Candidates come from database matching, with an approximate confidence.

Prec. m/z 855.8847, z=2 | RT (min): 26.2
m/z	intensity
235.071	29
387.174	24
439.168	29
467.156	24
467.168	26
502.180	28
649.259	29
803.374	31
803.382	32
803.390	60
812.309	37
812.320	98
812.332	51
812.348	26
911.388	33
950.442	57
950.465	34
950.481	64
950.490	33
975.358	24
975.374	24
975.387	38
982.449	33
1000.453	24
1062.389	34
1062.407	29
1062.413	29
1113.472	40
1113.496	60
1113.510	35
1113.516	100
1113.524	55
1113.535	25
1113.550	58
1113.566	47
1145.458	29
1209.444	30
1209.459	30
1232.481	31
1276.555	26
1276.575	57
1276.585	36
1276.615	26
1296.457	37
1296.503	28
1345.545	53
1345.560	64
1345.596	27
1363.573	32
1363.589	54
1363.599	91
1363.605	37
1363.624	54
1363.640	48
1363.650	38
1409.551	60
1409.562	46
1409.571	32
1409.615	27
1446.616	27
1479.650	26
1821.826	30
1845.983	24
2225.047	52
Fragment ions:
803.390	y7
950.465	y8
1113.524	y9
1276.585	y10
1363.624	y11
1409.571	b11
1345.596	y11-18
Rank 1: LSM(ox)SYYFDRDDVAL
Assignment confidence: strong
Modifications: oxidation on M3
Precursor mass error: -3.4 ppm
Explained intensity: 12%
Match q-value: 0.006
Taxon: Homo sapiens

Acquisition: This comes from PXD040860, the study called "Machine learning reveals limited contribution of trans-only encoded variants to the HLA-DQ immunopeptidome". Sampled organism(s): Homo sapiens. Sample conditions: run type: fraction series; strain: IHW09084; material: HLA-homozygous B lymphoblastoid cells; medium: RPMI with 15% fetal bovine serum and sodium pyruvate; extract: HLA-DQ-bound peptides (SPVL3 antibody affinity eluate); fraction: RP-HPLC fraction 24. Was there a digestion step? No, the peptides were measured without protease treatment. Data were collected on TripleTOF 5600.